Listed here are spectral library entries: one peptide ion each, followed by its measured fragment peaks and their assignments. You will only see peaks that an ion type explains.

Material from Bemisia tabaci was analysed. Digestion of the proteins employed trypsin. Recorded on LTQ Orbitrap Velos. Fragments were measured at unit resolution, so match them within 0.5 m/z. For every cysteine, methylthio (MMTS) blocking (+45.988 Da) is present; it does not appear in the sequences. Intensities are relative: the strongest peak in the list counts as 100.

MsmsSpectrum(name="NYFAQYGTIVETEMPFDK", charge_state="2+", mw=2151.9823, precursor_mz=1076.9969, masses=[506.29,637.24,787.37,867.38,996.35,997.34,1040.35,1058.22,1059.38,1095.33,1096.34,1157.45,1208.46,1309.46,1366.44,1367.47,1369.73,1370.53,1529.52,1530.45,1647.47,1648.45,1657.52,1728.62], heights=[50,23,23,28,49,17,41,49,39,100,25,24,42,24,90,39,17,31,42,22,25,27,22,22], label=["y4","y5","b6","y7","y8","y8 M+1","b9-H2O","b9","b9 M+1","y9","y9 M+1","b10","y10","y11","y12","y12 M+1","b12-H2O","b12-NH3","y13","y13 M+1","b14","b14 M+1","y14","y15"])
Confidence in the match: 0.99

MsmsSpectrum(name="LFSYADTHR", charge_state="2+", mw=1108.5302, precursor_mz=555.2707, masses=[233.20,261.20,348.46,413.44,425.50,493.20,498.91,528.23,529.13,546.52,599.27,600.26,762.33,763.34,831.32,849.29,850.29], heights=[20,11,9,11,47,4,30,20,5,100,32,6,22,6,9,77,29], label=["a2","b2","b3","y3","y7²⁺","b4-H2O","y8²⁺","y4","y4 M+1","precursor-H2O²⁺","y5","y5 M+1","y6","y6 M+1","y7-H2O","y7","y7 M+1"])
Confidence in the match: 0.99

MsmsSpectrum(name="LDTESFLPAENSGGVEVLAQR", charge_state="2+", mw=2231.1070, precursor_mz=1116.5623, masses=[487.39,675.28,676.29,693.31,714.02,715.34,770.46,788.41,789.41,806.39,807.41,871.44,928.52,1015.40,1103.40,1129.44,1130.48,1217.59,1258.48,1329.64,1426.55,1427.53,1539.67,1540.62,1686.66], heights=[5,6,3,6,3,8,8,12,7,13,4,5,5,5,4,7,4,4,4,4,100,63,13,6,3], label=["y4","b6-H2O","b6-H2O M+1","b6","y14²⁺","y6","y15²⁺","b7-H2O","b7-H2O M+1","b7","b7 M+1","y8","y9","y10","b10","y11","y11 M+1","b11","y12","y13","y14","y14 M+1","y15","y15 M+1","y16"])
Confidence in the match: 0.99

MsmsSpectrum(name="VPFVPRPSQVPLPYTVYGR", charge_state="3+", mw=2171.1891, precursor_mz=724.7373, masses=[428.54,443.40,504.90,533.42,540.47,554.43,595.37,602.89,659.58,691.94,758.31,855.39,856.40,865.66,915.18,968.41,988.63,1008.45,1037.16,1065.43,1066.43,1107.48,1108.53,1317.62], heights=[20,8,27,24,7,34,9,10,33,84,4,53,27,100,21,5,83,13,11,35,20,20,14,4], label=["y7²⁺","b4","b9²⁺","y9²⁺","b5","b10²⁺","y5","b11²⁺","b12²⁺ or y17³⁺","y18³⁺","y6","y7","y7 M+1","y15²⁺","y16²⁺","y8","y17²⁺","b9","y18²⁺","y9","y9 M+1","b10","b10 M+1","b12"])
Confidence in the match: 0.99